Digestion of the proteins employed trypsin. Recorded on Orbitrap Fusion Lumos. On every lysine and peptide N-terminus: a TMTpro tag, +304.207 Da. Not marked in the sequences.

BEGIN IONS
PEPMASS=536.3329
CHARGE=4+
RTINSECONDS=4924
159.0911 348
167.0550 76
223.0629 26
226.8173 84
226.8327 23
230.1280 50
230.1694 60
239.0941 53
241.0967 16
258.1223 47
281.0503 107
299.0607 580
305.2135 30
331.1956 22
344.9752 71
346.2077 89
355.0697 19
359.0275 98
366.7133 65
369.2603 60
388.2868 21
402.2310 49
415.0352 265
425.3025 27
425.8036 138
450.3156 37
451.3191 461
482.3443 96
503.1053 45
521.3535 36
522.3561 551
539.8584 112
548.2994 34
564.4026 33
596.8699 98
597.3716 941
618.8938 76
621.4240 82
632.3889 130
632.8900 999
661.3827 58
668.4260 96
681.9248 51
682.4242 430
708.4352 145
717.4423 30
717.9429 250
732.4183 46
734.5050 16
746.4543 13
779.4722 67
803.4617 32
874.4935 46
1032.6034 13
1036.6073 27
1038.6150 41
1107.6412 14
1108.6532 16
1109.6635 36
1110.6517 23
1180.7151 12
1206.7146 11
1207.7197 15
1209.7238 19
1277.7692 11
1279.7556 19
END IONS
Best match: KLIDDAVAWAK
ID confidence: confident, 99%
Mods: only the fixed ones
Precursor mass error: -0.2 ppm
Explained intensity: 63%
Precursor neutral mass: 2141.302 Da
Order taken from the database: none
Marked peaks: {"immonium W": 159.0911, "int AW-CO": 230.1280, "int AW": 258.1223, "whole tag": 305.2135, "y3-NH3^2+": 346.2077, "b1^2+": 369.2603, "b2^2+": 425.8036, "y1": 451.3191, "b3^2+": 482.3443, "y2": 522.3561, "b4^2+": 539.8584, "b5^2+": 597.3716, "b6^2+": 632.8900, "b7^2+": 682.4242, "y3": 708.4352, "b8^2+": 717.9429, "y4": 779.4722}
Probable co-eluting peptide: AGDIAAAIGLK/3 at m/z 536.67, with b3 548.2994, y2 564.4026, y3 621.4240, b4 661.3827, b5 732.4183, y4 734.5050, b6 803.4617, b7 874.4935